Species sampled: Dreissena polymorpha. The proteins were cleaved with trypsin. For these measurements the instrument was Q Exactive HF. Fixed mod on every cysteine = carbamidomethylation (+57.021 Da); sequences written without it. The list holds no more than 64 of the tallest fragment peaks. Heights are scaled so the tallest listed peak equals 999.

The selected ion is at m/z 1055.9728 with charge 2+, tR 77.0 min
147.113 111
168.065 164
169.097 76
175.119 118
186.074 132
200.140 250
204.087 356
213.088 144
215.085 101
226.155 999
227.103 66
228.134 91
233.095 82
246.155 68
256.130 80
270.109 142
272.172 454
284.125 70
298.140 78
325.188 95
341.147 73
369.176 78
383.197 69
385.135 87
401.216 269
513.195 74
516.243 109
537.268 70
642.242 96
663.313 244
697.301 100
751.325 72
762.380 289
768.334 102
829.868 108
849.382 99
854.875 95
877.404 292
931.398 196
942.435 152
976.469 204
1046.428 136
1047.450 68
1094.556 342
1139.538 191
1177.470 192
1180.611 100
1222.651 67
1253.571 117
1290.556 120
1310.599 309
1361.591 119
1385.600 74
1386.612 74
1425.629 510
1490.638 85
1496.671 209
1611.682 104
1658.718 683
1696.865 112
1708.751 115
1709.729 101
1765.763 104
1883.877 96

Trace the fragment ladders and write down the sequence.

The precursor ion at m/z 1055.9728 carries charge 2+, so its neutral mass is 2109.931 Da.

The y ions, taken from the C-terminus, build up from water plus a proton (19.018):
y1 175.119: +156.101 = R
y2 272.172: +97.053 = P
y3 401.216: +129.044 = E
y4 516.243: +115.027 = D
y5 663.313: +147.070 = F
y6 762.380: +99.067 = V
y7 877.404: +115.024 = D
y8 976.469: +99.065 = V
y9 1139.538: +163.069 = Y
y10 1253.571: +114.033 = N
y11 1310.599: +57.028 = G
y12 1425.629: +115.030 = tentatively D
y13 1496.671: +71.042 = A
y14 1611.682: +115.011 = D
y15 1708.751: +97.069 = P
y16 1765.763: +57.012 = G
Delta mass, final y ion to intact peptide (MH+): 345.18 = an open gap

From these steps alone: (345.18 Da)GPDA(115.030 Da)GNYVDVFDEPR.

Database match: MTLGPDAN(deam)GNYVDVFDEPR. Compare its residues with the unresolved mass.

345.18 Da is MTL, whose residues add up to 345.172.
115.030 Da is N(deam), whose residues add up to 115.027.
Whole peptide: calculated 2109.931 Da, measured 2109.931.

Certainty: confident, 99%
Peak identities:
175.119,y(1)
272.172,y(2)
401.216,y(3)
516.243,y(4)
663.313,y(5)
762.380,y(6)
877.404,y(7)
976.469,y(8)
1139.538,y(9)
1253.571,y(10)
1310.599,y(11)
1425.629,y(12)
1496.671,y(13)
1611.682,y(14)
1708.751,y(15)
854.875,y(15) 2+
1765.763,y(16)
233.095,b(2)
215.085,b(2)-H2O
1047.450,prec-NH3 2+
213.088,internal PD
227.103,internal EP
270.109,internal GPD
284.125,internal PDA
341.147,internal GPDA